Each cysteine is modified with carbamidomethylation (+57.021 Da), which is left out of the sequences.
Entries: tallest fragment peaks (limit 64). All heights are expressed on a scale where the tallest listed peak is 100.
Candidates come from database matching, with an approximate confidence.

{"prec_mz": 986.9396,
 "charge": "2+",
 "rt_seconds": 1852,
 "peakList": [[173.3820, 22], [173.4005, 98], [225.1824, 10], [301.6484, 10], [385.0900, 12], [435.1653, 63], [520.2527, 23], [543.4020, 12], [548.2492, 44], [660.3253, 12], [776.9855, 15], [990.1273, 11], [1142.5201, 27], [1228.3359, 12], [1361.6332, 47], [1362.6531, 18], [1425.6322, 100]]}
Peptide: [-17.0265]-QHGEIPADGAEIAM[+15.9949]ESYR, probability 0.60
Neutral mass: 1971.865 Da
Matched peaks:
| m/z | ion |
|---|---|
| 435.1653 | b4 |
| 520.2527 | a5 |
| 548.2492 | b5 |
| 1142.5201 | y10 |
| 1361.6332 | y13-CH4SO |
| 1425.6322 | y13 |

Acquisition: The sample analysed here came from Ferrimicrobium acidiphilum DSM 19497. Recorded for this sample: run type: fraction series; strain: DSM 19497; material: cells; fraction: basic reverse phase fraction 04. The digest was prepared with trypsin. Fragment spectra were generated by HCD and measured on Orbitrap Fusion.